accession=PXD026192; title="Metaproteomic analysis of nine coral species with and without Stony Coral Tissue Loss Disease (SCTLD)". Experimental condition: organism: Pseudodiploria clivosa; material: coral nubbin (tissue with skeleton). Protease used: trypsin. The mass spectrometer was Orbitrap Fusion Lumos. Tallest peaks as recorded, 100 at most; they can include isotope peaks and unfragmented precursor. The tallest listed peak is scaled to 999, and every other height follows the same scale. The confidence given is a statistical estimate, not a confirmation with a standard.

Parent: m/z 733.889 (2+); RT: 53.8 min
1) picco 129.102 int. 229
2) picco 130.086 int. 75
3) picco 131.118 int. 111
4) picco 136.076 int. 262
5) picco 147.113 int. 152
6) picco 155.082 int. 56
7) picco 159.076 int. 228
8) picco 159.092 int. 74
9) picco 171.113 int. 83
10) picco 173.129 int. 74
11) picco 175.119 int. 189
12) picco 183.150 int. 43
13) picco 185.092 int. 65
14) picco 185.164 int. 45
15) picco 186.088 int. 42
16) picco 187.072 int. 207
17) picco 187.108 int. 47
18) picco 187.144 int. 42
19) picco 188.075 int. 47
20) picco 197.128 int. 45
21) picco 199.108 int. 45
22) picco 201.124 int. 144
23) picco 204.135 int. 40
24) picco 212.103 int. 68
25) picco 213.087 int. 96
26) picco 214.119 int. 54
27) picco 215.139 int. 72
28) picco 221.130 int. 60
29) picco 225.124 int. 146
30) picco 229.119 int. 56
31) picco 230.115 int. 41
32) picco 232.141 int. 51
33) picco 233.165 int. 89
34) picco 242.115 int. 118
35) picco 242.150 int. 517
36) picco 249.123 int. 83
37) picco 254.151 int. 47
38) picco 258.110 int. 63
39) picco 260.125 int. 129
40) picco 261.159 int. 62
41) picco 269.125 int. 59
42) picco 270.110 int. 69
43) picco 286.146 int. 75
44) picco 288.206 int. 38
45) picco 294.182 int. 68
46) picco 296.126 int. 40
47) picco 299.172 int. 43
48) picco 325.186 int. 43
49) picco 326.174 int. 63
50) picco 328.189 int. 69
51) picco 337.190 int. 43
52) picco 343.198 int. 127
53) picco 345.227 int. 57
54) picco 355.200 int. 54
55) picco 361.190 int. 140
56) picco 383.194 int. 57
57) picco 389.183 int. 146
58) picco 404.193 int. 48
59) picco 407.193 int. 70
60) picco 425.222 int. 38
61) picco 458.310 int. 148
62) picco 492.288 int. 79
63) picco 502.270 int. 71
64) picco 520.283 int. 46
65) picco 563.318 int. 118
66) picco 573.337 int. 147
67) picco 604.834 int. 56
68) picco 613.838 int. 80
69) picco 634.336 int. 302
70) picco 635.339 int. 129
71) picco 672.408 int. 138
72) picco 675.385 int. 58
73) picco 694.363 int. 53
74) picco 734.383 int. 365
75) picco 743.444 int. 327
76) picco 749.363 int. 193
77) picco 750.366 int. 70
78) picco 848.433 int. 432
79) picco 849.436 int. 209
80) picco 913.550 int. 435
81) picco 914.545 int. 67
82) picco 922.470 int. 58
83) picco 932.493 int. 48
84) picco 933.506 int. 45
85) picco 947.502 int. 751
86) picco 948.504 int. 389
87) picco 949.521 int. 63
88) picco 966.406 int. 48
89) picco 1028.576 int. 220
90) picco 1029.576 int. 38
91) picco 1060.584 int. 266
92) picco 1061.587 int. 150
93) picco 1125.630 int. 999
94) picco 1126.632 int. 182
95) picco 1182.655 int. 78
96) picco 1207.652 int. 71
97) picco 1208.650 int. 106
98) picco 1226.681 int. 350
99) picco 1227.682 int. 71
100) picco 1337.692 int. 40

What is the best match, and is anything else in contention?
TGTFIVVDSMLQR
Reliability: near certain
Other contenders: none in contention

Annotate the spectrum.
b2 159.076
y1 175.119
b3-H2O 242.115
b3 260.125
b4-H2O 389.183
b4 407.193
b5-H2O 502.270
b5 520.283
y5 634.336
y5 M+1 635.339
y6 749.363
y6 M+1 750.366
y7 848.433
y7 M+1 849.436
y8 947.502
y8 M+1 948.504
y9 1060.584
y9 M+1 1061.587
y10 1207.652